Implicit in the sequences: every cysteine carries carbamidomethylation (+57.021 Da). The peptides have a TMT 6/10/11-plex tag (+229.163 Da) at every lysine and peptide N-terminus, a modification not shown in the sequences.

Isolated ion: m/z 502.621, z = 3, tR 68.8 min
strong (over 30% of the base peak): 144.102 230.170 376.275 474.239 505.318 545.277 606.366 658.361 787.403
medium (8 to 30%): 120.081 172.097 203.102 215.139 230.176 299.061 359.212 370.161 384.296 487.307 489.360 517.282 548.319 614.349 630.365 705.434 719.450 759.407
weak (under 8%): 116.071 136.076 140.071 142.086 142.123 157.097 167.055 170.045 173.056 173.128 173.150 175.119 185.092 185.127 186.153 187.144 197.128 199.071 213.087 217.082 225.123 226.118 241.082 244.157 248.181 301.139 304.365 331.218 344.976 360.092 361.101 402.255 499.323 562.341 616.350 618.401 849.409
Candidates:
- EDALELTEK (firm)
Modified residues: only the fixed ones
Calculated mass: 1504.8390 Da
Matched intensity: 68%
Bond coverage: 8 of 8
From protein: Nucleolar protein 14 (NOP14, P78316)
Location: 212-220
Protein's organism: Homo sapiens
Precursor neutral mass: 1504.841 Da
Assigned peaks: y1 = 376.28, y2 = 505.32, y3 = 606.37, y4 = 719.45, b1 = 359.21, b2 = 474.24, b3 = 545.28, b4 = 658.36, b5 = 787.40, y2-18 = 487.31, y2-18^2+ = 244.16, a1 = 331.22, a3 = 517.28, a4 = 630.37, a5 = 759.41, internal-AL = 185.13, internal-LT-28 = 187.14, internal-LT-18 = 197.13, internal-LT = 215.14, cleaved tag = 230.17

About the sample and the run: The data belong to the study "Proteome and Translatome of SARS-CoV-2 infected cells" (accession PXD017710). Sample organism: Homo sapiens. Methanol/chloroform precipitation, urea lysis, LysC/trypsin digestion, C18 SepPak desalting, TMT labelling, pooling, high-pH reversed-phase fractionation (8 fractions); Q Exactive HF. Recorded for this sample: run type: fraction series; material: cells; fraction: 1. Protein digestion was performed with trypsin. Fragment spectra were generated by HCD and measured on Q Exactive HF.